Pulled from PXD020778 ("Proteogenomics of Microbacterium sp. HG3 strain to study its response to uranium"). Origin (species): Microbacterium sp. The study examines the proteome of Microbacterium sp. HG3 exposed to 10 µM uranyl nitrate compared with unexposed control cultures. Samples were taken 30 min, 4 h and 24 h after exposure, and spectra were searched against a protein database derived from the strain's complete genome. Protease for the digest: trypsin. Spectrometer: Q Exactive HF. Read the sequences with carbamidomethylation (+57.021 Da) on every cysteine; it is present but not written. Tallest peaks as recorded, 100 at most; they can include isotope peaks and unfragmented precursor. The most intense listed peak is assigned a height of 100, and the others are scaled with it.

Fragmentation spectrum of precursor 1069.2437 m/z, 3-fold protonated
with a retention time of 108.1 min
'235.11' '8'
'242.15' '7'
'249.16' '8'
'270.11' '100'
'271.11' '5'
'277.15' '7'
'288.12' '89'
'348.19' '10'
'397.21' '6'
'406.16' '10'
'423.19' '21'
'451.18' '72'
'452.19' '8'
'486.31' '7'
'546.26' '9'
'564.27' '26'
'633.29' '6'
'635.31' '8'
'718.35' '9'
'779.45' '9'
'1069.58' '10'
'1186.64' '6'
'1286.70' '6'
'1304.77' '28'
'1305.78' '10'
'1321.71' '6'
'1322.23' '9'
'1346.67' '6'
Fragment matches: y4 486.31 | y12 1304.77 | y25++ 1321.71 | b3 +DTA 288.12 | b4 +Y 451.18 | b5 +I 564.27 | b6 +A 635.31 | y7-NH3 779.45 | b3-H2O 270.11 | b5-H2O 546.26 | b7-H2O 718.35 | a4 423.19 | int. AY 235.11 | int. YI-CO 249.16 | int. YI 277.15 | int. AYI 348.19 | b3-H2O M+1 271.11 | b4 M+1 452.19 | y12 M+1 1305.78
Best candidate: DTAYIATVEDEVVVPLADQGPLIPGRPTLR
Chance of being right: 0.55
Competing matches: something else (confidence 0.45)
Neutral mass: 3204.709 Da